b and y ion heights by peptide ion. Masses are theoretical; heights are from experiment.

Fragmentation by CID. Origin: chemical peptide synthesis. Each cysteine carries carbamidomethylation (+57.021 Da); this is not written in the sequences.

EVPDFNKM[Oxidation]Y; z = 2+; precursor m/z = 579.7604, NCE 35
(182.081 4.0) y(1)
(229.118 4.0) b(2)
(329.117 2.0) y(2)
(417.179 3.0) y(6)++
(457.212 5.0) y(3)
(465.705 100.0) y(7)++
(489.223 6.0) b(8)++
(571.254 7.0) y(4)
(718.323 2.0) y(5)
(830.404 1.0) b(7)
(930.403 19.0) y(7)
(977.440 2.0) b(8)

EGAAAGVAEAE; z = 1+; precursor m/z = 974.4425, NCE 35
(329.146 1.0) b(4)
(400.183 3.0) b(5)
(419.177 2.0) y(4)
(457.204 2.0) b(6)
(518.246 3.0) y(5)
(556.273 33.0) b(7)
(575.267 15.0) y(6)
(627.310 27.0) b(8)
(646.304 16.0) y(7)
(717.341 12.0) y(8)
(756.352 68.0) b(9)
(788.378 6.0) y(9)
(827.389 100.0) b(10)

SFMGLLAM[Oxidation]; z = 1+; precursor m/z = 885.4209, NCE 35
(350.174 23.2) y(3)
(423.170 2.9) b(4)
(463.258 5.8) y(4)
(520.280 20.3) y(5)
(536.254 27.5) b(5)
(649.338 97.1) b(6)
(651.320 47.8) y(6)
(720.375 100.0) b(7)
(798.389 1.4) y(7)

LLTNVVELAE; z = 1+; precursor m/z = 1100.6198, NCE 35
(442.266 1.0) b(4)
(541.334 3.0) b(5)
(640.403 8.0) b(6)
(769.445 24.0) b(7)
(773.404 1.0) y(7)
(874.452 2.0) y(8)
(882.529 52.0) b(8)
(953.567 100.0) b(9)
(987.536 2.0) y(9)

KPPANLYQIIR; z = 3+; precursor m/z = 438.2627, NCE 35
(175.119 7.0) y(1)
(201.147 3.0) y(3)++
(226.155 2.0) b(2)
(265.176 10.0) y(4)++
(288.203 19.0) y(2)
(311.190 25.0) b(6)++
(323.208 2.0) b(3)
(346.708 21.0) y(5)++
(392.721 64.0) b(7)++
(394.245 11.0) b(4)
(401.287 53.0) y(3)
(403.250 8.0) y(6)++
(456.751 39.0) b(8)++
(508.288 12.0) b(5)
(513.293 18.0) b(9)++
(529.346 100.0) y(4)
(544.317 3.0) y(9)++
(569.835 8.0) b(10)++
(592.843 4.0) y(10)++
(621.372 38.0) b(6)
(692.409 19.0) y(5)
(784.435 12.0) b(7)
(912.494 1.0) b(8)

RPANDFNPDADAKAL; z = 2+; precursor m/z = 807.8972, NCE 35
(254.161 4.0) b(2)
(331.234 3.0) y(3)
(352.185 2.0) y(7)++
(400.711 6.0) y(8)++
(402.271 8.0) y(4)
(439.241 4.0) b(4)
(456.720 3.0) b(8)++
(457.733 10.0) y(9)++
(514.233 2.0) b(9)++
(517.298 5.0) y(5)
(531.267 1.0) y(10)++
(549.752 3.0) b(10)++
(554.268 19.0) b(5)
(588.335 9.0) y(6)
(607.265 19.0) b(11)++
(642.784 23.0) b(12)++
(645.802 4.0) y(12)++
(681.320 5.0) y(13)++
(701.337 12.0) b(6)
(703.362 7.0) y(7)
(706.831 16.0) b(13)++
(729.847 7.0) y(14)++
(742.350 100.0) b(14)++
(800.415 4.0) y(8)
(815.379 26.0) b(7)
(912.432 4.0) b(8)
(914.458 4.0) y(9)
(1027.459 28.0) b(9)
(1061.526 13.0) y(10)
(1098.496 16.0) b(10)
(1213.523 38.0) b(11)
(1284.560 51.0) b(12)
(1361.633 7.0) y(13)
(1412.655 2.0) b(13)
(1458.686 2.0) y(14)

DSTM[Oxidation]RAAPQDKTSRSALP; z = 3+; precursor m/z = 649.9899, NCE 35
(229.155 1.0) y(2)
(375.166 2.0) b(7)++
(430.253 6.0) y(8)++
(487.767 2.0) y(9)++
(543.325 11.0) y(5)
(551.796 2.0) y(10)++
(600.323 12.0) y(11)++
(607.250 3.0) b(5)
(609.283 1.0) b(11)++
(630.357 9.0) y(6)
(635.841 3.0) y(12)++
(659.806 2.0) b(12)++
(678.288 3.0) b(6)
(731.405 20.0) y(7)
(749.325 26.0) b(7)
(781.373 3.0) b(14)++
(822.928 2.0) y(15)++
(846.377 3.0) b(8)
(859.500 14.0) y(8)
(860.408 21.0) b(16)++
(873.452 2.0) y(16)++
(916.950 100.0) b(17)++
(974.436 7.0) b(9)
(1089.463 8.0) b(10)

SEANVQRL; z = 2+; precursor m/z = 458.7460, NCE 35
(217.082 60.0) b(2)
(288.203 68.0) y(2)
(350.709 16.0) y(6)++
(393.199 55.0) b(7)++
(402.162 21.0) b(4)
(415.230 6.0) y(7)++
(416.262 95.0) y(3)
(501.230 35.0) b(5)
(515.330 28.0) y(4)
(629.373 54.0) y(5)
(700.410 100.0) y(6)
(785.390 8.0) b(7)

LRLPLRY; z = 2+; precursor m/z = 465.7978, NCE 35
(182.081 24.0) y(1)
(240.668 3.0) b(4)++
(270.192 41.0) b(2)
(274.663 3.0) y(4)++
(297.210 2.0) b(5)++
(331.205 2.0) y(5)++
(338.182 7.0) y(2)
(375.261 77.0) b(6)++
(383.277 34.0) b(3)
(409.256 16.0) y(6)++
(451.266 8.0) y(3)
(480.329 7.0) b(4)
(548.319 75.0) y(4)
(593.413 50.0) b(5)
(661.403 100.0) y(5)
(749.514 8.0) b(6)
(817.504 3.0) y(6)

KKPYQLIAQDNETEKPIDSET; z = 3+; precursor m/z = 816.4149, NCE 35
(257.197 2.4) b(2)
(336.140 1.2) y(3)
(379.732 1.2) b(6)++
(451.167 2.4) y(4)
(471.792 3.7) b(8)++
(517.313 2.4) b(4)
(535.821 6.1) b(9)++
(593.335 12.2) b(10)++
(645.372 6.1) b(5)
(650.356 7.3) b(11)++
(661.304 24.4) y(6)
(689.304 2.4) y(12)++
(714.878 31.7) b(12)++
(753.334 7.3) y(13)++
(758.456 13.4) b(6)
(765.402 29.3) b(13)++
(789.399 23.2) y(7)
(829.923 30.5) b(14)++
(845.394 4.9) y(15)++
(871.540 29.3) b(7)
(893.970 68.3) b(15)++
(901.936 6.1) y(16)++
(918.441 13.4) y(8)
(942.577 15.9) b(8)
(965.966 1.2) y(17)++
(999.039 86.6) b(17)++
(1019.489 31.7) y(9)
(1047.497 11.0) y(18)++
(1056.552 79.2) b(18)++
(1070.636 7.3) b(9)
(1096.024 18.3) y(19)++
(1100.068 58.5) b(19)++
(1148.532 8.5) y(10)
(1160.071 3.7) y(20)++
(1164.589 100.0) b(20)++
(1185.663 8.5) b(10)
(1262.575 11.0) y(11)
(1377.602 6.1) y(12)
(1428.748 2.4) b(12)
(1505.660 1.2) y(13)
(1576.697 2.4) y(14)

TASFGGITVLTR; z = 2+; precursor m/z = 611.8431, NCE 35
(260.124 7.0) b(3)
(276.167 13.0) y(2)
(389.251 48.0) y(3)
(407.193 4.0) b(4)
(408.751 1.0) y(8)++
(464.214 5.0) b(5)
(482.285 4.0) y(9)++
(488.319 19.0) y(4)
(521.235 3.0) b(6)
(525.801 56.0) y(10)++
(561.319 3.0) y(11)++
(589.367 77.0) y(5)
(634.320 12.0) b(7)
(702.451 16.0) y(6)
(735.367 5.0) b(8)
(759.472 37.0) y(7)
(816.494 100.0) y(8)
(834.436 8.0) b(9)
(947.520 6.0) b(10)
(963.562 27.0) y(9)
(1048.567 2.0) b(11)
(1050.594 38.0) y(10)